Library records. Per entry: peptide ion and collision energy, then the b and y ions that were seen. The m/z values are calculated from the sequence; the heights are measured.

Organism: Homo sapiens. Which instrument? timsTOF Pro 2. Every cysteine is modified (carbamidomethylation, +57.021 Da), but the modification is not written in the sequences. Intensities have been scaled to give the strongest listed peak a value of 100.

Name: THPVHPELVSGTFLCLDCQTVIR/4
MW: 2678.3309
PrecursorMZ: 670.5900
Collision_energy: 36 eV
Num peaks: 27
387.271 88 y3
399.698 55 b7²⁺
435.235 30 b4
446.221 49 y7²⁺
456.240 56 b8²⁺
488.319 10 y4
505.775 66 b9²⁺
549.291 89 b10²⁺
572.294 63 b5
577.801 4 b11²⁺
616.378 36 y5
628.325 53 b12²⁺
669.347 24 b6
776.408 43 y6
798.389 46 b7
838.417 44 b15²⁺
891.435 72 y7
911.473 35 b8
1004.519 100 y8
1010.542 34 b9
1054.529 32 y18²⁺
1097.574 25 b10
1154.595 67 b11
1164.550 36 y9
1255.643 36 b12
1277.634 41 y10
1515.795 15 b14

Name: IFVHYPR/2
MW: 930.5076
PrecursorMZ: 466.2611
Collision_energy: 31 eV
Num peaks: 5
272.172 22 y2
435.235 100 y3
572.294 37 y4
671.362 42 y5
818.431 33 y6

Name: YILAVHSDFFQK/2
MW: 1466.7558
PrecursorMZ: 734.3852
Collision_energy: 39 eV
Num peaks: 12
277.155 64 b2
390.239 58 b3
422.240 43 y3
461.276 61 b4
697.403 45 b6
771.367 27 y6
899.462 27 b8
908.426 100 y7
1007.495 55 y8
1046.531 49 b9
1078.532 14 y9
1193.599 32 b10

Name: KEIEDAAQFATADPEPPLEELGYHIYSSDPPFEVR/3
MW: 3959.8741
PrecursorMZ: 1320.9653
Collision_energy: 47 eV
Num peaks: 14
615.298 18 b5
686.336 14 b6
744.404 100 y6
1019.481 3 y17²⁺
1032.500 10 b9
1033.495 25 y9
1103.537 29 b10
1173.076 29 y20²⁺
1204.584 8 b11
1275.622 28 b12
1286.124 49 y22²⁺
1326.627 22 b24²⁺
1390.649 25 b13
1609.765 30 y13

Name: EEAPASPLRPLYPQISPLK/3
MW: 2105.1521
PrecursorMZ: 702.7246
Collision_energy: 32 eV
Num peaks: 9
259.092 30 b2
357.250 36 y3
444.282 26 y4
761.461 42 y13²⁺
782.477 18 y7
804.977 28 y14²⁺
889.022 40 y16²⁺
924.541 100 y17²⁺
951.489 29 b9